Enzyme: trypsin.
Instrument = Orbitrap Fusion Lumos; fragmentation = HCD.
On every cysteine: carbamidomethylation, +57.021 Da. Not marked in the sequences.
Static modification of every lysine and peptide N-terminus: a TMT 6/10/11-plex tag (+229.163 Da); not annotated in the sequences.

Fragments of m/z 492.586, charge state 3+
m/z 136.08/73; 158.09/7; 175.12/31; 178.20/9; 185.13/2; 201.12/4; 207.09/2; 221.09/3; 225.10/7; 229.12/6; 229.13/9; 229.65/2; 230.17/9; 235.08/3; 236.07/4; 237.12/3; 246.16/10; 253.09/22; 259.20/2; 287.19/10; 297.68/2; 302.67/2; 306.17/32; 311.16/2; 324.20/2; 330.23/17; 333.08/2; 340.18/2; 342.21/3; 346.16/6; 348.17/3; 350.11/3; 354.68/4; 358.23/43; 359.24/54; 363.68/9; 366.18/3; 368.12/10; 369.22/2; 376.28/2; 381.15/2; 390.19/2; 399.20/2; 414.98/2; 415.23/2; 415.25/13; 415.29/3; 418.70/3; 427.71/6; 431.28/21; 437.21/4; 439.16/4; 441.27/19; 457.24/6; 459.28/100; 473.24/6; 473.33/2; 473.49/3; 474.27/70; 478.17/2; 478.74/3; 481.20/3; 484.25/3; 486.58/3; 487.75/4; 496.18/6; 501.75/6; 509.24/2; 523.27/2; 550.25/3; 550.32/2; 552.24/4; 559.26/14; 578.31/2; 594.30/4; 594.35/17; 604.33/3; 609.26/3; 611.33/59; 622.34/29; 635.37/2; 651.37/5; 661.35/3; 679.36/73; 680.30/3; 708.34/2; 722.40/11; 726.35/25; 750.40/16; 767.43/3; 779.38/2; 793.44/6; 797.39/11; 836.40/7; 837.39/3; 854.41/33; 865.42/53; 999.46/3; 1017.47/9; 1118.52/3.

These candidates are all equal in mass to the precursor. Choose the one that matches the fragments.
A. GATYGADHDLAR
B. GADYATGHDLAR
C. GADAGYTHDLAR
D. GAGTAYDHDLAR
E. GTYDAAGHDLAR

Selected: A, GATYGADHDLAR. The counts of b and y ions that match are 24 for A, 12 for B, 12 for C, 16 for D and 10 for E.

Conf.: near certain, 99%
Fragment ions: 175.12 [y1], 246.16 [y2], 359.24 [y3], 474.27 [y4], 611.33 [y5], 306.17 [y5++], 726.35 [y6], 363.68 [y6++], 797.39 [y7], 399.20 [y7++], 854.41 [y8], 427.71 [y8++], 1017.47 [y9], 509.24 [y9++], 1118.52 [y10], 287.19 [b1], 358.23 [b2], 459.28 [b3], 622.34 [b4], 679.36 [b5], 750.40 [b6], 865.42 [b7], 501.75 [b8++], 559.26 [b9++], 158.09 [y1-NH3], 229.13 [y2-NH3], 342.21 [y3-NH3], 457.24 [y4-NH3], 594.30 [y5-NH3], 708.34 [y6-H2O], 354.68 [y6-H2O++], 779.38 [y7-H2O], 390.19 [y7-H2O++], 836.40 [y8-H2O], 837.39 [y8-NH3], 418.70 [y8-H2O++], 999.46 [y9-H2O], 441.27 [b3-H2O], 604.33 [b4-H2O], 661.35 [b5-H2O], 550.25 [b9-H2O++], 259.20 [a1], 330.23 [a2], 431.28 [a3], 594.35 [a4], 651.37 [a5], 722.40 [a6], 486.58 [precursor-H2O+++], 185.13 [internal LA], 201.12 [internal DL-CO], 221.09 [internal YG], 225.10 [internal DH-CO], 229.12 [internal DL], 253.09 [internal DH], 366.18 [internal HDL], 368.12 [internal DHD], 381.15 [internal GADH], 437.21 [internal HDLA], 439.16 [internal ADHD], 481.20 [internal DHDL], 136.08 [immonium Y], 230.17 [intact tag]